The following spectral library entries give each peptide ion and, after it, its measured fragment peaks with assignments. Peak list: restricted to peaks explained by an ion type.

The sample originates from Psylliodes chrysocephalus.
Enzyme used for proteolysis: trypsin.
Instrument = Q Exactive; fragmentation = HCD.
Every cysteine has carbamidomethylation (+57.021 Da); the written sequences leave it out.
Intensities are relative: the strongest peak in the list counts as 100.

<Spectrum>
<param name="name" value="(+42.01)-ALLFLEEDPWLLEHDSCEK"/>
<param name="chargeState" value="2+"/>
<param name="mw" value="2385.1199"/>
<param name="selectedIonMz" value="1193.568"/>
<mz>227.14 233.17 261.16 312.23 340.22 374.24 487.29 523.22 600.38 638.25 707.33 775.30 904.34 950.42 1017.43 1023.96 1130.51 1395.64 1413.65 1528.66 1657.72 1786.77 1899.85 2046.91</mz>
<intensity>51 5 7 12 100 5 73 8 17 6 12 20 15 7 17 6 11 5 66 16 13 18 14 11</intensity>
<ann>"b2" "internal LF-CO" "internal LF" "a3" "b3" "internal LLF" "b4" "y4" "b5" "y5" "y11^2" "y6" "y7" "y15^2" "y8" "y16^2" "y9" "y11-H2O" "y11" "y12" "y13" "y14" "y15" "y16"</ann>
</Spectrum>
Estimated confidence: very high, 99%

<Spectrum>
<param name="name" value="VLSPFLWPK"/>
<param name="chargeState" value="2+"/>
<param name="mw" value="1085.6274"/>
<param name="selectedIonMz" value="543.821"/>
<mz>86.10 120.08 129.10 147.11 157.10 185.09 185.16 201.12 213.16 217.13 244.17 245.13 300.19 332.16 358.21 394.23 428.74 430.25 437.75 445.24 690.40 787.45 874.48</mz>
<intensity>74 12 11 15 8 7 100 11 59 6 30 9 11 10 16 44 10 18 9 13 13 25 32</intensity>
<ann>"Imm-L/I" "Imm-F" "y1-H2O" "y1" "internal SP-CO" "internal SP" "a2" "internal LS" "b2" "internal PF-CO" "y2" "internal PF" "b3" "internal SPF" "internal PFL" "y6^2" "y7-H2O^2" "y3" "y7^2" "internal LSPF" "y5" "y6" "y7"</ann>
</Spectrum>
Estimated confidence: very high, 99%

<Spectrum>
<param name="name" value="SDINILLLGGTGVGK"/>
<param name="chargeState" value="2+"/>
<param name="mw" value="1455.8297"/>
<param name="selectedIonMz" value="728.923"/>
<mz>129.10 147.11 185.06 200.14 203.07 204.13 228.13 316.15 341.22 343.16 360.23 430.19 515.28 518.29 526.25 543.28 575.31 639.34 656.36 688.40 769.45 801.49 914.57 1027.65 1141.69</mz>
<intensity>26 13 18 17 17 35 46 28 23 11 16 65 16 21 23 48 94 11 20 68 12 67 100 17 19</intensity>
<ann>"y1-H2O" "y1" "b2-H2O" "internal IN-CO" "b2" "y2" "internal IN" "b3" "internal INI" "internal DIN" "y4" "b4" "a5" "y6" "b5-NH3" "b5" "y7" "b6-NH3" "b6" "y8" "b7" "y9" "y10" "y11" "y12"</ann>
</Spectrum>
Estimated confidence: very high, 99%

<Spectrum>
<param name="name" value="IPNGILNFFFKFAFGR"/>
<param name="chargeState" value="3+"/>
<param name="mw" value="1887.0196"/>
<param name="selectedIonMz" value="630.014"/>
<mz>172.07 175.12 183.15 184.11 211.14 212.10 232.14 269.12 276.17 285.15 354.21 363.21 365.18 379.21 382.21 450.24 592.32 597.32 640.83 697.38 725.41 753.92 782.42 830.94 839.45 872.48 887.98 1019.54 1166.62 1280.65 1393.74</mz>
<intensity>8 10 19 10 21 33 8 27 9 25 9 16 9 19 18 35 100 76 35 58 31 8 51 8 73 34 33 29 9 18 10</intensity>
<ann>"internal NG" "y1" "a2" "internal PN-CO" "b2" "internal PN" "y2" "internal PNG" "internal FK" "internal NGI" "a4" "y6^2" "b4-NH3" "y3" "b4" "y4" "y15^3" "y5" "y10^2" "y11^2" "y6" "y12^2" "y13^2" "y14-NH3^2" "y14^2" "y7" "y15^2" "y8" "y9" "y10" "y11"</ann>
</Spectrum>
Estimated confidence: very high, 99%

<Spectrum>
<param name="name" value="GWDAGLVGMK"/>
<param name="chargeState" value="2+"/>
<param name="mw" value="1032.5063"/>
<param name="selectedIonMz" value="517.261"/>
<mz>72.08 84.08 86.10 129.10 130.09 147.11 159.09 216.11 244.11 278.15 335.17 357.18 359.13 434.24 547.33 604.35 675.39 790.41</mz>
<intensity>12 6 67 15 8 17 10 100 83 6 37 13 27 21 6 29 35 78</intensity>
<ann>"Imm-V" "Imm-K-NH3" "Imm-L/I" "y1-H2O" "y1-NH3" "y1" "Imm-W" "a2" "b2" "y2" "y3" "internal DAGL" "b3" "y4" "y5" "y6" "y7" "y8"</ann>
</Spectrum>
Estimated confidence: very high, 99%